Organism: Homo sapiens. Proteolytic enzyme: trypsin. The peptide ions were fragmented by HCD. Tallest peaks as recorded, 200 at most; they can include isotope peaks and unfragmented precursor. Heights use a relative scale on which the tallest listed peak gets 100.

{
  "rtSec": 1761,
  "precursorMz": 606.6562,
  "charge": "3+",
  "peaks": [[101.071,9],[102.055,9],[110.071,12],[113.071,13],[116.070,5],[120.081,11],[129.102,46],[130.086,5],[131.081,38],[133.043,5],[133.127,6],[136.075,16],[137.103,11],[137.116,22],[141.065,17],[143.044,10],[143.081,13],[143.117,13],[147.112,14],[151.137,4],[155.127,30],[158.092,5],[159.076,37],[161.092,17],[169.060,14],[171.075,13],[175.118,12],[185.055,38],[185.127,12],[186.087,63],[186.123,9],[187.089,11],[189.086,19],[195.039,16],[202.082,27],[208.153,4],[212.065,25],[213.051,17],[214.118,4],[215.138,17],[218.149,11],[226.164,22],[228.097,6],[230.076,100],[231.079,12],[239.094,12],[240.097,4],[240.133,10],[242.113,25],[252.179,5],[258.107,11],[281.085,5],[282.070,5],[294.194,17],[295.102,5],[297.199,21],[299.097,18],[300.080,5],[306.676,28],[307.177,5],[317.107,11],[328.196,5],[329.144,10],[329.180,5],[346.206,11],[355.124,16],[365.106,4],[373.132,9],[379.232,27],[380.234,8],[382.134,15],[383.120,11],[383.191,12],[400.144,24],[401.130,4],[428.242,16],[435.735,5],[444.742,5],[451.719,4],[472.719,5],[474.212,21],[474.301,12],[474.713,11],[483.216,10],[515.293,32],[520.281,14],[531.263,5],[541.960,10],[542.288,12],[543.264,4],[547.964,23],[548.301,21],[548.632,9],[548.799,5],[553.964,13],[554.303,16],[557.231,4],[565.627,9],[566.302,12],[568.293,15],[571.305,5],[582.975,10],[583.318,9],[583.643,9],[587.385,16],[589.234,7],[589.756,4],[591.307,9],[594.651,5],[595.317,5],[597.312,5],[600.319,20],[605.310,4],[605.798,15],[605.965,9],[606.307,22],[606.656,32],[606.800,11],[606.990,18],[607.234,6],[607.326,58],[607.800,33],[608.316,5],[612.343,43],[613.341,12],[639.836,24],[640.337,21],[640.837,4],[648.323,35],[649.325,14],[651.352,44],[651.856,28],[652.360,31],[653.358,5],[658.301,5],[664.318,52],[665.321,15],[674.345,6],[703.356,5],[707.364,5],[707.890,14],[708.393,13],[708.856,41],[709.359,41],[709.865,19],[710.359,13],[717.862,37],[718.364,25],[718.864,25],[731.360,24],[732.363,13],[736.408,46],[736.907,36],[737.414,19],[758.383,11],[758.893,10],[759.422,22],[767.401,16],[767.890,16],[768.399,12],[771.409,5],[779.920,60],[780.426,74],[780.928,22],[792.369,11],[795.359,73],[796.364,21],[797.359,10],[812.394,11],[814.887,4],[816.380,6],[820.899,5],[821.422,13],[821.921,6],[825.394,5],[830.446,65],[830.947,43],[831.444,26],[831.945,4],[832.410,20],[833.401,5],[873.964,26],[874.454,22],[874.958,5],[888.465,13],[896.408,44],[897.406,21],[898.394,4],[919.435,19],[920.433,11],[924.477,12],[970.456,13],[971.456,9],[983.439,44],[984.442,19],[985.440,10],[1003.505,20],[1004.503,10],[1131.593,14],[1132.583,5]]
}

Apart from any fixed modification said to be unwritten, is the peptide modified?
Negative.

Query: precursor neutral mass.
A neutral mass of 1816.947 Da follows from (m/z − 1.00728) × 3.

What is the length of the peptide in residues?
The peptide is 18 residues long.

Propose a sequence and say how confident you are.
{"ASTSGLGIKDEGDIKQAK": 0.99}

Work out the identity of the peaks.
101.071 imm. Q, 102.055 imm. E, 129.102 y1-18, 130.086 y1-17, 131.081 a2, 141.065 b2-18, 147.112 y1, 159.076 b2, 218.149 y2, 242.113 b3-18, 294.194 y5^2, 328.196 y3-18, 329.144 b4-18, 329.180 y3-17, 346.206 y3, 435.735 y8-18^2, 444.742 y8^2, 474.301 y4, 520.281 y15^3, 553.964 y16^3, 554.303 y16^3 13C, 566.302 y10^2, 582.975 y17^3, 587.385 y5, 606.656 prec^3, 606.990 prec^3 13C, 651.352 y12^2, 651.856 y12^2 13C, 652.360 y12^2 13C2, 664.318 b14-17^2, 707.890 y13^2, 708.393 y13^2 13C, 736.408 y14^2, 736.907 y14^2 13C, 737.414 y14^2 13C2, 759.422 y7, 771.409 y15-17^2, 779.920 y15^2, 780.426 y15^2 13C, 780.928 y15^2 13C2, 830.446 y16^2, 830.947 y16^2 13C, 831.444 y16^2 13C2, 831.945 y16^2 13C3, 873.964 y17^2, 888.465 y8, 1003.505 y9, 1004.503 y9 13C, 1131.593 y10